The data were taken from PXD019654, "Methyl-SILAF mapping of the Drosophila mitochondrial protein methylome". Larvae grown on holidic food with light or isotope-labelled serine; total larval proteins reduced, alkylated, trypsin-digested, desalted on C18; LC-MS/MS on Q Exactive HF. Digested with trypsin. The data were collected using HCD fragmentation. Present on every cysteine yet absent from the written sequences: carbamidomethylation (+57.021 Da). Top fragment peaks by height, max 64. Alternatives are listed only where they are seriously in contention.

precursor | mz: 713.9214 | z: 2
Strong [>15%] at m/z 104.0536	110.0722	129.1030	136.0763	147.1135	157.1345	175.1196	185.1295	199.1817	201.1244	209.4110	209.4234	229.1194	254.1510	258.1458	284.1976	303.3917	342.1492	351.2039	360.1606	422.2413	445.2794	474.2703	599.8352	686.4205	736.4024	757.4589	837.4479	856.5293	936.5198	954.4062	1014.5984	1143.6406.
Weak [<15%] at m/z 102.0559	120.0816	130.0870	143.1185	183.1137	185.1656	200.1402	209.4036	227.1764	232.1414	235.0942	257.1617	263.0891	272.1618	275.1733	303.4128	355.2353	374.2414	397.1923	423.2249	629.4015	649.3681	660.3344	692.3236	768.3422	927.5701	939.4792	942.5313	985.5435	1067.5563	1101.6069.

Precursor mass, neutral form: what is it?
1425.828 Da, found by subtracting 1.00728 from the m/z and multiplying the difference by 2.

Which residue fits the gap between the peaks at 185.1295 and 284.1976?
The spacing of 99.0681 matches valine (V), whose residue mass is 99.0684.

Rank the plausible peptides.
- AIVESAVAGALAVQK	99%

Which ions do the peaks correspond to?
y(1)-H2O = 129.1030; b(2) = 185.1295; y(8) = 757.4589; a(2) = 157.1345; y(11) = 1014.5984; y(7) = 686.4205; y(9) = 856.5293; y(1) = 147.1135; y(12) = 1143.6406; b(3) = 284.1976; y(4) = 445.2794; y(2)-NH3 = 258.1458; y(10) = 927.5701; y(3) = 374.2414; y(1)-NH3 = 130.0870; Imm-E = 102.0559; y(2)-H2O = 257.1617; int(ALAV) = 355.2353; y(2) = 275.1733; y(6) = 629.4015